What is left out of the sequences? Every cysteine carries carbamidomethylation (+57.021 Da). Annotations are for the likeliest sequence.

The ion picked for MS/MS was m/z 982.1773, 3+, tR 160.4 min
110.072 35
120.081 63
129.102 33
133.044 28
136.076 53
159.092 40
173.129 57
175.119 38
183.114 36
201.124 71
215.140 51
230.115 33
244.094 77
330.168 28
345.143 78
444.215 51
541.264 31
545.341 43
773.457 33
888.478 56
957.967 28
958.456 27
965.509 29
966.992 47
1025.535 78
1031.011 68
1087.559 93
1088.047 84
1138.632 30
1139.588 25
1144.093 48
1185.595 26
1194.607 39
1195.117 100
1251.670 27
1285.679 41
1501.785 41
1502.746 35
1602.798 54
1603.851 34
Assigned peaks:
y4	545.34
y6	773.46
y7	888.48
y8	1025.54
y9	1138.63
y10	1285.68
y12	1501.79
y13	1602.80
y17++	1031.01
y18++	1087.56
y19++	1144.09
y20++	1194.61
b2	201.12
b3	330.17
b4	444.22
y1-H2O	129.10
y16-NH3++	957.97
y20-H2O++	1185.60
b2-H2O	183.11
a2	173.13
int. LT	215.14
int. Q[+0.9840]N	244.09
int. TQ[+0.9840]N	345.14
H immonium	110.07
F immonium	120.08
y20++ isotope	1195.12
Suggested sequence: VTQ[+0.9840]NLTLIEESLTSEFIHDIDRELK, 60%; alternatively VTQN[+0.9840]LTLIEESLTSEFIHDIDRELK, 35%
Measured neutral mass: 2943.510 Da

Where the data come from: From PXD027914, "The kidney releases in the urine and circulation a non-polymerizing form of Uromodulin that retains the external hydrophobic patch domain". The sample was obtained from Homo sapiens. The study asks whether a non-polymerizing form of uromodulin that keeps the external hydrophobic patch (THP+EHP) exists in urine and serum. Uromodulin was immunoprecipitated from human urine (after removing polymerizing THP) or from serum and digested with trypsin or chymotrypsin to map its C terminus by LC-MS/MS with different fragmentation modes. Experimental condition: material: urine; method: Orbitrap Exploris 480, FAIMS 3 compensation voltages, 180 min gradient. Enzymatic digestion was performed using trypsin. The peptide ions were fragmented by HCD.